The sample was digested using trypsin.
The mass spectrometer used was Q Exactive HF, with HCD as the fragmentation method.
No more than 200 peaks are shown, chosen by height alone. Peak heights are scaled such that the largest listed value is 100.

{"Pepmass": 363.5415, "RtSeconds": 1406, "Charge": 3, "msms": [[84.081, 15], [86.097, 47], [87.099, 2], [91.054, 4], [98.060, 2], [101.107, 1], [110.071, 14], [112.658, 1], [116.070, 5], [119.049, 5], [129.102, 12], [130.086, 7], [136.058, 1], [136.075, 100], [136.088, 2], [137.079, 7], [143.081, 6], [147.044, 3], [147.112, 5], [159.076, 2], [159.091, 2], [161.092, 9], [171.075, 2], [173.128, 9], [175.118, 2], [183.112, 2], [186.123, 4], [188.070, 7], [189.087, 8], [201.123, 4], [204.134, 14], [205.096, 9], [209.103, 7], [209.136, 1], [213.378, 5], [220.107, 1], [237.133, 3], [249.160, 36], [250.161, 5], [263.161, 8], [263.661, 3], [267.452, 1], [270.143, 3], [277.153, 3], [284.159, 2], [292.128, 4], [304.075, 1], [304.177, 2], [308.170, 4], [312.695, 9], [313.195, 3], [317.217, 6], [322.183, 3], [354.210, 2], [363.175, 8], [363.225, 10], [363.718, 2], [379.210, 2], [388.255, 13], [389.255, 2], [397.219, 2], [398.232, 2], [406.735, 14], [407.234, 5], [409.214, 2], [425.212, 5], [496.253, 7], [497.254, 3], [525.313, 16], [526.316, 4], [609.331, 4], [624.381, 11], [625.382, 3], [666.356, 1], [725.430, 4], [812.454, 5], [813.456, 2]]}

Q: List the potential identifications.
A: YISTVHAIGK [near certain]

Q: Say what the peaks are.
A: [(147.112, "y(1)"), (204.134, "y(2)"), (317.217, "y(3)"), (388.255, "y(4)"), (525.313, "y(5)"), (263.161, "y(5)++"), (624.381, "y(6)"), (312.695, "y(6)++"), (725.430, "y(7)"), (812.454, "y(8)"), (406.735, "y(8)++"), (277.153, "b(2)"), (129.102, "y(1)-H2O"), (130.086, "y(1)-NH3"), (186.123, "y(2)-H2O"), (304.177, "y(6)-NH3++"), (354.210, "y(7)-H2O++"), (249.160, "a(2)"), (161.092, "int ST-CO"), (171.075, "int ST-H2O"), (173.128, "int IS-CO"), (183.112, "int IS-H2O"), (189.087, "int ST"), (201.123, "int IS"), (209.103, "int HA"), (237.133, "int VH"), (308.170, "int VHA"), (379.210, "int HAIG"), (425.212, "int STVH"), (84.081, "K-NH3 immonium"), (86.097, "L/I immonium"), (101.107, "K immonium"), (110.071, "H immonium"), (136.075, "Y immonium"), (87.099, "L/I immonium isotope"), (137.079, "Y immonium isotope"), (250.161, "a(2) isotope"), (263.661, "y(5)++ isotope"), (313.195, "y(6)++ isotope"), (389.255, "y(4) isotope"), (407.234, "y(8)++ isotope"), (526.316, "y(5) isotope"), (625.382, "y(6) isotope"), (813.456, "y(8) isotope")]